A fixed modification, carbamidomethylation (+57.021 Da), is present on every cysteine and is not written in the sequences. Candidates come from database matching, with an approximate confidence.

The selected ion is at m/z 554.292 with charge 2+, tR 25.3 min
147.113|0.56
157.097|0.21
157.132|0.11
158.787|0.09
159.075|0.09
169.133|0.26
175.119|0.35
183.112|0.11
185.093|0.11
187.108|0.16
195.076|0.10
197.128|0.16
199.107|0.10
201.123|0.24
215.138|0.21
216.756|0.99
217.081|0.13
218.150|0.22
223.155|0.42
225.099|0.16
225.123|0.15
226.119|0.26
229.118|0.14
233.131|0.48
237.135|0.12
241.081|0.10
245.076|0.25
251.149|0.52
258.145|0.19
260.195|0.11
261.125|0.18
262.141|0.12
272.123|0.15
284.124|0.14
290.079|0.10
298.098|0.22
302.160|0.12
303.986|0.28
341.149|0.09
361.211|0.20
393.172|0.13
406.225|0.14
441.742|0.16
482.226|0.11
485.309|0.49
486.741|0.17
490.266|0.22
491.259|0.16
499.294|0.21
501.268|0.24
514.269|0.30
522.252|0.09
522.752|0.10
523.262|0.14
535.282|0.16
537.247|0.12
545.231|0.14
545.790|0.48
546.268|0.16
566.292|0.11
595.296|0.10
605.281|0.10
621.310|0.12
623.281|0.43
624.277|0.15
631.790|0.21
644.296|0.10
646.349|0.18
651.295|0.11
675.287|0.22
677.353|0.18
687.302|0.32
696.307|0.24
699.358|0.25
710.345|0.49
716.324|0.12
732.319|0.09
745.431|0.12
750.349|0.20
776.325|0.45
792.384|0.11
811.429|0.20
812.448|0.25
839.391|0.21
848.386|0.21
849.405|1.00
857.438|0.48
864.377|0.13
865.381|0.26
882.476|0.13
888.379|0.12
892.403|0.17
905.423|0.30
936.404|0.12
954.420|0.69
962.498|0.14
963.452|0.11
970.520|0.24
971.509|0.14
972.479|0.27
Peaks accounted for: 147.113 y1 | 260.195 y2 | 485.309 y4 | 857.438 y7 | 970.520 y8 | 251.149 b2 | 623.281 b5 | 848.386 b7 | 223.155 a2 | 545.790 p-NH3++
Rank 1: HLDQEPQLK [0.98]
Calculated mass: 1106.5720 Da; Cleavages seen: 5 of 8; Organism: Bos taurus; Order taken from the database: D3-E5, P6-Q7

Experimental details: The sample under study is from Bos taurus. Sample conditions: material: testes parenchyma. The proteins underwent trypsin digestion. MS instrument: Q Exactive | fragmentation: HCD.